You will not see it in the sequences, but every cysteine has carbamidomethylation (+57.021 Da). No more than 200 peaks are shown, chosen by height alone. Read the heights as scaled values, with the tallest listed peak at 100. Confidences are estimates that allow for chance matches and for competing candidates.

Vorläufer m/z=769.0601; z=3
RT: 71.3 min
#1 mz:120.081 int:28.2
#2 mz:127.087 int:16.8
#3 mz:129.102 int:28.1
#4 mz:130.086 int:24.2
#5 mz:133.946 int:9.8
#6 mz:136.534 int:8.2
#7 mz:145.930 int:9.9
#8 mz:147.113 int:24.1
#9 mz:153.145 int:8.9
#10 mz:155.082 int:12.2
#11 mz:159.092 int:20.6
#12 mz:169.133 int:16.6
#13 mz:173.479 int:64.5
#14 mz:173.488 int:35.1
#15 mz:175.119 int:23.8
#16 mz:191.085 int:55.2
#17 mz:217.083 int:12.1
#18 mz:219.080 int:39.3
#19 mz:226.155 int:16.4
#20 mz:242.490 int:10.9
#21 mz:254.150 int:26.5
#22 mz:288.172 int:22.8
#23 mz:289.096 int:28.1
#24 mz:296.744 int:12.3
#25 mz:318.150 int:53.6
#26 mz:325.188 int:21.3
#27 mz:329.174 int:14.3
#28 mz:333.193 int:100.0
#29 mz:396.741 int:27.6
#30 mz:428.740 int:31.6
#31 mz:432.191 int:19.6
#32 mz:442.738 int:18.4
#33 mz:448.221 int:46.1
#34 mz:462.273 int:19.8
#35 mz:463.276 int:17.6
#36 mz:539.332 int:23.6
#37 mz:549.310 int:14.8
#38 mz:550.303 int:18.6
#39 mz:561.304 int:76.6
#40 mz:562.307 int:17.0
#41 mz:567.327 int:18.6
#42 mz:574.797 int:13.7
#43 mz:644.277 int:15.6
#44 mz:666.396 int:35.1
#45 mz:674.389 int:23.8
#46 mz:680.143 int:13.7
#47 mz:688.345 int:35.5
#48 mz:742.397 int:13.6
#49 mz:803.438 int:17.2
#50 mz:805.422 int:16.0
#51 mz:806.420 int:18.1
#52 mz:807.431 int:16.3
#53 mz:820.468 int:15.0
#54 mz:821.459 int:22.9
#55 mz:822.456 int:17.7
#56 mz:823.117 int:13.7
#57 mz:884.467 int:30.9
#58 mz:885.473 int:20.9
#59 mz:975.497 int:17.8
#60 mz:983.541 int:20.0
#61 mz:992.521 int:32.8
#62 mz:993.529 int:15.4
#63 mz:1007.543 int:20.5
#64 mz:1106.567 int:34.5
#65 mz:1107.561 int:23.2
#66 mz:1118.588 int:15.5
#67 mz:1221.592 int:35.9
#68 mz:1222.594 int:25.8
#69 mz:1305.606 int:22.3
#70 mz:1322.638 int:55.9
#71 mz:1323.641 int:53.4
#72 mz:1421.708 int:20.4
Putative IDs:
  M(ox)AVNKAGPVVTDNGNFILDWK: very strong, 99%
Modifications: oxidation on M1 | Chemical formula: C103H161N27O31S | Monoisotopic mass: 2304.1573 Da | Intensity explained: 64% | Cleavages seen: 15 of 20 | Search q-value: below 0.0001 | Neutral mass: 2304.158 Da | Order taken from the database: M1-A2, K5-G7, P8-V9, G14-N15
Peak assignments:
| m/z | ion |
|---|---|
| 120.081 | F immonium |
| 129.102 | y1-H2O |
| 130.086 | y1-NH3 |
| 147.113 | y1 |
| 155.082 | b2-CH4SO |
| 159.092 | W immonium |
| 191.085 | a2 |
| 217.083 | internal TD |
| 219.080 | b2 |
| 254.150 | b3-CH4SO |
| 318.150 | b3 |
| 325.188 | internal AGPV |
| 333.193 | y2 |
| 432.191 | b4 |
| 442.738 | b9^2 |
| 448.221 | y3 |
| 561.304 | y4 |
| 562.307 | y4 iso1 |
| 567.327 | b6-CH4SO |
| 674.389 | y5 |
| 688.345 | b7 |
| 820.468 | b9-CH4SO |
| 821.459 | y6 |
| 822.456 | y6 iso1 |
| 884.467 | b9 |
| 885.473 | b9 iso1 |
| 975.497 | y8-NH3 |
| 983.541 | b10 |
| 992.521 | y8 |
| 993.529 | y8 iso1 |
| 1106.567 | y9 |
| 1107.561 | y9 iso1 |
| 1221.592 | y10 |
| 1222.594 | y10 iso1 |
| 1305.606 | y11-NH3 |
| 1322.638 | y11 |
| 1323.641 | y11 iso1 |
| 1421.708 | y12 |

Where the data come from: The sample comes from Homo sapiens. The study asks how the antiviral kinase PKR changes host glucose metabolism, and proposes that it phosphorylates and inhibits ribose 5-phosphate isomerase A (RPIA). In this proteomics part, split-Venus-tagged RPIA was co-expressed in PKR-suppressed HEK293 cells with either wild-type PKR or kinase-dead PKR (K296R). Complexes were captured by GFP-Trap to map phosphorylated residues. Sample conditions: strain: HEK293 (PKR suppressed); material: cells; time: 48 h after transfection; extract: GFP-Trap pull-down, tryptic digest. Protease for the digest: trypsin. Note that the instrument was Orbitrap Fusion.